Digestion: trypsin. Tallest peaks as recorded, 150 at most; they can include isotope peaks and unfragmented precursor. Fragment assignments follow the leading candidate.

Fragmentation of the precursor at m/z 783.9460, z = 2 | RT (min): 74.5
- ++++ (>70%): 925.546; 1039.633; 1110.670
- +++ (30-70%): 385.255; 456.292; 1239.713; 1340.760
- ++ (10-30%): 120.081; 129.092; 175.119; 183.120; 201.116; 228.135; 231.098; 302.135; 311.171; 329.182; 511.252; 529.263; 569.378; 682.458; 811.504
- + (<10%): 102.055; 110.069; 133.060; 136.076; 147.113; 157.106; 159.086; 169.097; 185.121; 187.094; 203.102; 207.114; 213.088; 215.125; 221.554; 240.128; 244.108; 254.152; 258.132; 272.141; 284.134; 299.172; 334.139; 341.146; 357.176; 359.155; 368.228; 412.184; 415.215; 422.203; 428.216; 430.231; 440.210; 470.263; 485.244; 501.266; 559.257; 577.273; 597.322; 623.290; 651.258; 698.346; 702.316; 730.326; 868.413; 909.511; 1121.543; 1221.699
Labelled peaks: 175.12: y1 +R, 385.26: y3 +PI, 456.29: y4 +A, 569.38: y5 +L, 682.46: y6 +L, 811.50: y7 +E, 925.55: y8 +N, 228.14: b3 +AGV, 329.18: b4 +T, 529.26: b6 +EA, 368.23: y3-17, 311.17: b4-18, 440.21: b5-18, 511.25: b6-18, 868.41: b9-17, 501.27: a6, 169.10: int(AP), 203.10: int(TE-28), 213.09: int(TE-18), 231.10: int(TE), 299.17: int(AIN), 302.14: int(TEA), 357.18: int(INE), 428.22: int(EAIN), 470.26: int(INEL), 102.06: Imm-E
Peptide: AGVTEAINELLAPIR
Probability correct: 99%
Mods: none | Elemental formula: C69H119N19O22 | Calculated mass: 1565.8777 Da | Precursor error: -0.2 ppm | Bond coverage: 10 of 14 | Neutral mass: 1565.877 Da | Order not shown by the fragments: A1-V3, E5-A6, P13-I14